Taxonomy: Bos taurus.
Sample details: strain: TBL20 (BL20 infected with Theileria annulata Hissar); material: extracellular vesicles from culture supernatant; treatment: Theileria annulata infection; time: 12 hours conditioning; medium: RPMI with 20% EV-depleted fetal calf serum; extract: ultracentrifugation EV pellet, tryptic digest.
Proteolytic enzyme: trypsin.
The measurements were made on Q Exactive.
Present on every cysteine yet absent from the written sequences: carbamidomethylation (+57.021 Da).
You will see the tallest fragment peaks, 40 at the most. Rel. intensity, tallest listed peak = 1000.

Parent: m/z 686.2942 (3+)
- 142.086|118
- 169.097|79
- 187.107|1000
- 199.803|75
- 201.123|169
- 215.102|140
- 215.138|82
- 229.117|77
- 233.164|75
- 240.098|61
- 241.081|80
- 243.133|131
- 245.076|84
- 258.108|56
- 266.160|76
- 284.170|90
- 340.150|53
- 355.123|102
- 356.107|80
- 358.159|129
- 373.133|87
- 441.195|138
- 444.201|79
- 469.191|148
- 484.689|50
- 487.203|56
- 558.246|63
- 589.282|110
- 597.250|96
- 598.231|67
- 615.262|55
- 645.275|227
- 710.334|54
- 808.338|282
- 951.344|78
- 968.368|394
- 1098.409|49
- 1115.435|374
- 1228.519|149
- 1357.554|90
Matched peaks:
m/z 284.170: y2 +HK
m/z 444.201: y3 +C
m/z 558.246: y4 +N
m/z 645.275: y5 +S
m/z 808.338: y6 +Y
m/z 968.368: y7 +C
m/z 484.689: y7^2
m/z 1115.435: y8 +F
m/z 1228.519: y9 +L
m/z 1357.554: y10 +E
m/z 215.102: b2 +DV
m/z 266.160: y2-H2O
m/z 951.344: y7-NH3
m/z 1098.409: y8-NH3
m/z 187.107: a2
m/z 201.123: int(DI-CO)
m/z 215.138: int(IE-CO)
m/z 229.117: int(DI)
m/z 240.098: int(QE-H2O)
m/z 243.133: int(IE)
m/z 245.076: int(ED)
m/z 258.108: int(QE)
m/z 340.150: int(EDI-H2O)
m/z 355.123: int(QED-H2O)
m/z 358.159: int(EDI)
m/z 373.133: int(QED)
m/z 487.203: int(EDIE)
ID: DVQEDIELFCYSNCHK [0.99]
PTMs: only the fixed ones; Chemical formula: C87H129N23O31S2; Error: -2.8 ppm; Bond coverage: 10 of 15; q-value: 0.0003; Order taken from the database: D1-V2, Q3-I6, H15-K16